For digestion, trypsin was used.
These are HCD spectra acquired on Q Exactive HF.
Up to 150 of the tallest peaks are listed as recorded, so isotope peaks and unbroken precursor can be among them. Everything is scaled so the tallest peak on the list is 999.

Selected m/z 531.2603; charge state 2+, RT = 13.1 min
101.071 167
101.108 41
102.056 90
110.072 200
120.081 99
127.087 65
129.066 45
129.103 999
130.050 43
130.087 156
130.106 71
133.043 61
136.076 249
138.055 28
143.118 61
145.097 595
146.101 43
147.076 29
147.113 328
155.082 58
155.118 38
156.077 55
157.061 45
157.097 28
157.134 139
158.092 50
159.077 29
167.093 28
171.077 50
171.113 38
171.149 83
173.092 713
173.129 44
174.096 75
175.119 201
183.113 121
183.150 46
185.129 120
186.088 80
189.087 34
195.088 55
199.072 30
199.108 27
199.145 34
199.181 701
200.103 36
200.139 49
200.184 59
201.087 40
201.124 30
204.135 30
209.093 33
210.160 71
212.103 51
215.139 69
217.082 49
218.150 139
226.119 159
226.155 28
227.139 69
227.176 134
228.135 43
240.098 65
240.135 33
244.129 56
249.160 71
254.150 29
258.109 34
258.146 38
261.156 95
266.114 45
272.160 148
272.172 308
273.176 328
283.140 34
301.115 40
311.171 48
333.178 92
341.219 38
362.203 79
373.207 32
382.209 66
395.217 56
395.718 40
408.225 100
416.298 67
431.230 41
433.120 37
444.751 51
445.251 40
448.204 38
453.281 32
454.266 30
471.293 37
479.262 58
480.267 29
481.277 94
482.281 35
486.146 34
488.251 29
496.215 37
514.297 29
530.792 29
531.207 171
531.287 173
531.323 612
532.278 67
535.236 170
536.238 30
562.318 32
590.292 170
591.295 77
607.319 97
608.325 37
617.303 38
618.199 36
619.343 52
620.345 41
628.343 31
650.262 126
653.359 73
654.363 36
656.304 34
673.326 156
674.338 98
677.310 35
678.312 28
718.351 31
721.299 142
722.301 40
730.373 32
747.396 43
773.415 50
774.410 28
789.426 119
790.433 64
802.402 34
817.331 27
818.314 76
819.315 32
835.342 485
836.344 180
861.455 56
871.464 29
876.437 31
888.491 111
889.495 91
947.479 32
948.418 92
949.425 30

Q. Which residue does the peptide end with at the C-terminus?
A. Residue: lysine (K).

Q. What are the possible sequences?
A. IINADSDDAK (high)

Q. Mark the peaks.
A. 101.108 [imm. K] | 129.103 [y1-H2O] | 130.087 [y1-NH3] | 130.106 [y1-H2O 13C] | 147.113 [y1] | 199.181 [a2] | 200.139 [y2-H2O] | 200.184 [a2 13C] | 201.124 [y2-NH3] | 218.150 [y2] | 227.176 [b2] | 301.115 [internal NAD] | 333.178 [y3] | 341.219 [b3] | 433.120 [internal DSDD] | 448.204 [y4] | 535.236 [y5] | 536.238 [y5 13C] | 650.262 [y6] | 721.299 [y7] | 722.301 [y7 13C] | 817.331 [y8-H2O] | 818.314 [y8-NH3] | 819.315 [y8-NH3 13C] | 835.342 [y8] | 836.344 [y8 13C]
Likely interfering peptide: LAEQGSISQK, charge 2, m/z 530.79; its peaks: 185.129 [b2] | 362.203 [y3] | 562.318 [y5] | 619.343 [y6] | 747.396 [y7] | 876.437 [y8] | 947.479 [y9]